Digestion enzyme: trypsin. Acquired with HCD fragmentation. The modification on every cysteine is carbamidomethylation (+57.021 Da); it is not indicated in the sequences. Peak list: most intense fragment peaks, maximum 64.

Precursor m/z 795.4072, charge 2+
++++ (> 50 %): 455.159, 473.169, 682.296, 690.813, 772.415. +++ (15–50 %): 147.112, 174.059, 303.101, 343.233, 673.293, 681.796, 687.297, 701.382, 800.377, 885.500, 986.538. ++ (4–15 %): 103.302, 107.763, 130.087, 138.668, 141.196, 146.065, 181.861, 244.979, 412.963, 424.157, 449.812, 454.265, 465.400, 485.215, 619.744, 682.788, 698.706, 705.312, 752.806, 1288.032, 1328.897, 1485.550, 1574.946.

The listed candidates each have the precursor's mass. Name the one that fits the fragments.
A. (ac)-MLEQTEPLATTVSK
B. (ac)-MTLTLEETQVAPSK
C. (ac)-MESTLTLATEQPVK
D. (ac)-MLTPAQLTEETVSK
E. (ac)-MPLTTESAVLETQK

C - (ac)-MESTLTLATEQPVK. Count of matched b and y ions: 2 for A, 2 for B, 8 for C, 2 for D and 2 for E.

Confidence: almost certain, 99%
Assigned peaks: {"y1-NH3": 130.09, "a1": 146.07, "y1": 147.11, "b1": 174.06, "b2": 303.10, "y3": 343.23, "y4-NH3": 454.27, "b4-H2O": 473.17, "b6-H2O": 687.30, "y6": 701.38, "b6": 705.31, "y7": 772.42, "b7-H2O": 800.38, "y8": 885.50}